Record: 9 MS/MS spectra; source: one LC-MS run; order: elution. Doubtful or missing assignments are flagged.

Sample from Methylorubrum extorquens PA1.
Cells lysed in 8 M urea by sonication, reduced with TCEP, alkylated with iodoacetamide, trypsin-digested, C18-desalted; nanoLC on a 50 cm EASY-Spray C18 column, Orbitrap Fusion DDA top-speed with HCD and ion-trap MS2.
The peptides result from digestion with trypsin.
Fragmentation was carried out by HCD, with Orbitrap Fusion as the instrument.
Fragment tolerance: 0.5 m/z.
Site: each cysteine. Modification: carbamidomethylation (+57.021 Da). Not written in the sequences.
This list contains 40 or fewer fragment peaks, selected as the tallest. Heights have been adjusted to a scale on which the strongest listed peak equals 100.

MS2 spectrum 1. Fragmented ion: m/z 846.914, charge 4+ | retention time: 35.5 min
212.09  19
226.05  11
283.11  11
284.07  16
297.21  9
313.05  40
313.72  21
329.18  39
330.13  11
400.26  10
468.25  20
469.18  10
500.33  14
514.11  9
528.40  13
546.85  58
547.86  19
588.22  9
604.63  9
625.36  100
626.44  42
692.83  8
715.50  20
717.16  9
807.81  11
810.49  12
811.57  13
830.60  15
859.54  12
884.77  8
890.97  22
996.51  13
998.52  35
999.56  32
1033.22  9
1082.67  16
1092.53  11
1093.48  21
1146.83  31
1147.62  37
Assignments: y3 +PGR (329.18), y4 +A (400.26), y6 +GA (528.40), y7 +P (625.36), y9 +GQ (810.49), y12 +PNA (1092.53), y12 2+ (546.85), b4 (500.33), b6 +SQ (715.50), b9 +PAD (998.52), b22 2+ (1146.83), y7 M+1 (626.44)
Candidates:
1. SRQQSQPADPGAVDKVDPNTAEPNAGQPGAAPGR with an M+1 precursor | 0.65
2. SRQQSQPADPGAVDKVDPN[+0.9840]TAEPNAGQPGAAPGR | 0.10

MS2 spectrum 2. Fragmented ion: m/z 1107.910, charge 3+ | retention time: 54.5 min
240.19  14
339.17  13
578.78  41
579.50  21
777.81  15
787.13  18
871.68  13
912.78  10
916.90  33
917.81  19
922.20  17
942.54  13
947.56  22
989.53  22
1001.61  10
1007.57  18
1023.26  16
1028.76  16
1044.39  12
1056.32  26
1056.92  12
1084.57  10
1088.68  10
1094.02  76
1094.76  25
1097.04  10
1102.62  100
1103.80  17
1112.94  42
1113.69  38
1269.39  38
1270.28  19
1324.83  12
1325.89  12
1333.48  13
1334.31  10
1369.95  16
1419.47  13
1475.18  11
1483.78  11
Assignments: y17 2+ (871.68), y18 2+ +T (922.20), y22 2+ (1112.94), y25 2+ +GQK (1269.39), y26 2+ +Q (1333.48), y28 2+ +TA (1419.47), y29 3+ +Q (989.53), b2-H2O (240.19), b3-H2O (339.17), a9 (942.54), y11 2+ or b11 2+ (578.78)
Candidates:
1. [+43.0058]-LTVQTAQGQKGPQVTAVNSVDTSTAEAAPPRR | 0.30

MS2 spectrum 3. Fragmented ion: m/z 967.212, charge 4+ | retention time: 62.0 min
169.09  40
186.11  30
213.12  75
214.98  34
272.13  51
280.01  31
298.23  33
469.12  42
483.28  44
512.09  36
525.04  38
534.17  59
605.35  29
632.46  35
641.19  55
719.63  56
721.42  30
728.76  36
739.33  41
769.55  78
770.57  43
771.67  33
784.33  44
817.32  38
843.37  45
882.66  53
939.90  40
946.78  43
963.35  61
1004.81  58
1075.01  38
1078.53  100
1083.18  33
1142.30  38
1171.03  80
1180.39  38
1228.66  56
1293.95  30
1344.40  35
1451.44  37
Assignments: y8 (843.37), y17 2+ (882.66), y18 2+ +N[+0.9840] (939.90), y19 2+ +E (1004.81), y21 2+ +QF (1142.30), y24 2+ +MDG (1293.95), y25 2+ +T (1344.40), y27 2+ +TL (1451.44), b2 +VI (213.12), b7 (769.55), b9 2+ +PV (483.28), b6 or b12 2+ (641.19), b7 M+1 (770.57)
Candidates:
1. VINKADQPVTLTMDGQFEN[+0.9840]GLVQHVDGDQGHSASEK | 0.85
Modified residues: deamidation on N19; Elemental formula: C163H257N47O60S; Monoisotopic mass: 3864.8225 Da; Intensity explained: 35%; Order taken from the database: V1-I2, N3-Q7, P8-V9, T10-L11, M13-G15, Q16-F17, G20-D28, Q29-K36

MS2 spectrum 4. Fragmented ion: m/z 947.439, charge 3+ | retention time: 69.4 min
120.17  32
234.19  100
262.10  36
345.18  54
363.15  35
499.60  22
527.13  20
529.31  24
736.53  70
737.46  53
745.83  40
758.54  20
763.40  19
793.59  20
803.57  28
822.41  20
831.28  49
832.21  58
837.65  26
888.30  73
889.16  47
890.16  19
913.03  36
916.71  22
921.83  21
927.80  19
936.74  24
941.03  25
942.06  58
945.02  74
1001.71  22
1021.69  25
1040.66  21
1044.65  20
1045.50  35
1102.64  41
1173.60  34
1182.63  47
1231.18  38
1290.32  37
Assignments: y2 +SK (234.19), y6 (736.53), y13 2+ (745.83), y14 2+ +D (803.57), y15 2+ +G (832.21), y16 2+ +I (888.30), y17 2+ +L (945.02), y18 2+ +L (1001.71), y19 2+ +S (1045.50), y20 2+ +D (1102.64), y21 2+ +C (1182.63), y23 2+ +TN (1290.32), b2 +NF (262.10), b3-H2O or y3-H2O (345.18), y3 or b3 (363.15), Imm-F (120.17)
Candidates:
1. NFTNCDSLLIGDQ[+0.9840]CGAHTVPYIESK | 0.90
Modified residues: deamidation on Q13; Elemental formula: C121H186N32O43S2; Monoisotopic mass: 2839.2793 Da; Intensity explained: 53%; Order taken from the database: N1-F2, T3-N4, Q13-V19, P20-E23, S24-K25

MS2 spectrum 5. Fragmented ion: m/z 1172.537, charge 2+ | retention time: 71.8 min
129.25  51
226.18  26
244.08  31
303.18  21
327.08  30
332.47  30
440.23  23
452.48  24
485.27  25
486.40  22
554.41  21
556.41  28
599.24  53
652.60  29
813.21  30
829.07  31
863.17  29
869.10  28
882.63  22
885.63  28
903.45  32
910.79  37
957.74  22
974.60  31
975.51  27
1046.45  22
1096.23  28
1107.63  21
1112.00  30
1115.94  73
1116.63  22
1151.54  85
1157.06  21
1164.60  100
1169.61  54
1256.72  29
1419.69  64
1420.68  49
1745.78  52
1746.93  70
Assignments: y2 +QR (303.18), y11 (1256.72), y12 +Y (1419.69), y15 +PND (1745.78), y19 2+ (1115.94), b5 (599.24), b2-NH3 (226.18), y12 M+1 (1420.68)
Candidates:
1. [+43.0058]-AKWGLPNDYPMTSASYSEQR | 0.40

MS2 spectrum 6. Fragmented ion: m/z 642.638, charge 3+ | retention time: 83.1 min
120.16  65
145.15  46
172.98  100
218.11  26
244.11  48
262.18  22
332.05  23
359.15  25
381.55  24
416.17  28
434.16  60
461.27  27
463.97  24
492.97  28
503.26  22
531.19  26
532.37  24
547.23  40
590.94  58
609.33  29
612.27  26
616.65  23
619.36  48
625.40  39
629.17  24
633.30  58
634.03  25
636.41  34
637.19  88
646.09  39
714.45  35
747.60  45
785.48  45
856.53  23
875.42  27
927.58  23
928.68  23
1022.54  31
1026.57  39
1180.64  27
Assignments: y2 +AK (218.11), y4 +EN (461.27), y6 +SA (619.36), y8 +QQ (875.42), y9 +F (1022.54), y11 +SA (1180.64), y11 2+ (590.94), b1 +[+43.0058]-E (172.98), b4 +FGG (434.16), b5 +L (547.23), b3-H2O (359.15), b4-H2O (416.17), a1 (145.15), Imm-F (120.16)
Candidates:
1. [+43.0058]-EFGGLAQSAFQQSAENAK | 0.90
Modified residues: carbamylation on the N-terminus; Elemental formula: C82H124N24O30; Monoisotopic mass: 1924.8915 Da; Intensity explained: 42%; Order taken from the database: F2-G4, A6-Q7, S8-A9, S13-A14, E15-N16, A17-K18

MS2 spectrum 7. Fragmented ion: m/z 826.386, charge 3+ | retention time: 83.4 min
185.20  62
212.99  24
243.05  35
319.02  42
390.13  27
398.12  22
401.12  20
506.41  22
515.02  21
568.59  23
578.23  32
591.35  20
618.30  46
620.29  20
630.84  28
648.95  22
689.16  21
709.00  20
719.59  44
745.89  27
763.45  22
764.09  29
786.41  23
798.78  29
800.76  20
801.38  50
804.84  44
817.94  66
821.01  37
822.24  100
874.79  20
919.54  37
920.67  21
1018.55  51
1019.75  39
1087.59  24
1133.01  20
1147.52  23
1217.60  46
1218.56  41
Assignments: y3 +N[+0.9840]GK (319.02), y4 +A (390.13), y6 +ID (618.30), y7 +A (689.16), y9 +DD (919.54), y10 +V (1018.55), y11 +E (1147.52), y12 2+ +I (630.84), b10 (1217.60), y8-H2O (786.41), y9 M+1 (920.67), y10 M+1 (1019.75), b10 M+1 (1218.56)
Candidates:
1. WKEIELDDGMIEVDDAIDAN[+0.9840]GK | 0.85
Modified residues: deamidation on N20; Elemental formula: C106H165N25O41S; Monoisotopic mass: 2476.1316 Da; Intensity explained: 34%; Taxon: Methylorubrum extorquens; Order taken from the database: W1-M10, I17-D18, N20-K22

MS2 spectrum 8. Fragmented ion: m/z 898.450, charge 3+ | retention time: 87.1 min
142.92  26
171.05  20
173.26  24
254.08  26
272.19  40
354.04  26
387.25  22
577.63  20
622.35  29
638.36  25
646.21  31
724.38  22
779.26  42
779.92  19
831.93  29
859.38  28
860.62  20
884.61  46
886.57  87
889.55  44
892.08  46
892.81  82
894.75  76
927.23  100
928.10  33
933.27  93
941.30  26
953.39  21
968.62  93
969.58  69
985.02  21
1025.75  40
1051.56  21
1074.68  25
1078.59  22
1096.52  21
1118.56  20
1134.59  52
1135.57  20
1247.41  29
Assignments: y9 (1074.68), y16 2+ (884.61), y17 2+ +P (933.27), y18 2+ +A (968.62), y18 3+ (646.21), b2 +GI (171.05), b3 +T (272.19), b3-H2O (254.08), b12 2+ or y17 3+ (622.35), y20-NH3 2+ or y20-H2O 2+ (1096.52), prec-H2O 3+ (892.81)
Candidates:
1. GITVNCIAPGFISSAMTDALNEKQR | 0.90
Modified residues: only the fixed ones; Elemental formula: C114H189N33O38S2; Monoisotopic mass: 2692.3313 Da; Intensity explained: 33%; Order taken from the database: G1-I2, V4-I7, G10-M16, T17-R25

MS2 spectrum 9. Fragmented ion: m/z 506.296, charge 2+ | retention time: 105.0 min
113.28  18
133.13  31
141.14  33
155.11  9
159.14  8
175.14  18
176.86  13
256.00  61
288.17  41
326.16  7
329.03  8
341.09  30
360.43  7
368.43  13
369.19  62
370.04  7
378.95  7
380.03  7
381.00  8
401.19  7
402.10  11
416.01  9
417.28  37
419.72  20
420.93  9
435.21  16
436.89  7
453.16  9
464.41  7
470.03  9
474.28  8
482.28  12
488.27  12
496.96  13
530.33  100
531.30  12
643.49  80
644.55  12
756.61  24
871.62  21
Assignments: y1 +R (175.14), y2 +L (288.17), y3 +E (417.28), y4 +L (530.33), y5 +L (643.49), y6 +L (756.61), y6 2+ (378.95), y7 +D (871.62), b1 +[+43.0058]-P (141.14), b2 +D (256.00), b3 +L (369.19), b4 +L (482.28), b4-H2O (464.41), a3 (341.09), b3 M+1 (370.04), y4 M+1 (531.30), y5 M+1 (644.55)
Candidates:
1. [+43.0058]-PDLLLELR | 0.90
Modified residues: carbamylation on the N-terminus; Elemental formula: C45H78N12O14; Monoisotopic mass: 1010.5760 Da; Intensity explained: 69%; Taxon: Methylorubrum extorquens; Order taken from the database: none